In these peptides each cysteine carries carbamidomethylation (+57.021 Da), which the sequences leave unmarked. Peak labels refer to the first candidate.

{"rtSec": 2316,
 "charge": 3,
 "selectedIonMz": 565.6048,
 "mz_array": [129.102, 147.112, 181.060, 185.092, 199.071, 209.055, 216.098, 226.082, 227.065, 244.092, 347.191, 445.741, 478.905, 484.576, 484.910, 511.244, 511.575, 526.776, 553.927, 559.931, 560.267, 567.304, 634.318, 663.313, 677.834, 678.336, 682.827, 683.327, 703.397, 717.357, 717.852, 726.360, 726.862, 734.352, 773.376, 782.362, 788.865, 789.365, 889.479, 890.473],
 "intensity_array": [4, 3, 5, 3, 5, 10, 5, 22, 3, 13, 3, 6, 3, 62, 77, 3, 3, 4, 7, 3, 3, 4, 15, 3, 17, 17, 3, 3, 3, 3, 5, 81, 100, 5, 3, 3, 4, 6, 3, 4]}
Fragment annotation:
147.112,y1
347.191,y3
703.397,y6
889.479,y7
526.776,y8^2
634.318,y10^2
677.834,y11^2
726.360,y12^2
484.576,y12^3
244.092,b2
129.102,y1-18
717.357,y12-18^2
717.852,y12-17^2
226.082,b2-18
227.065,b2-17
216.098,a2
559.931,precursor-17^3
484.910,y12^3 isotope
560.267,precursor-17^3 isotope
678.336,y11^2 isotope
726.862,y12^2 isotope
Sequence: ENPSSQYWKEVAEK
Assignment confidence: near certain
Modified residues: none
Elemental formula: C75H111N19O26
Monoisotopic mass: 1693.7948 Da
Explained intensity: 84%
Backbone bonds with an ion: 8 of 13

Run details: Origin (species): Homo sapiens. Peptides were produced with trypsin as the protease. Peptides were fragmented with HCD.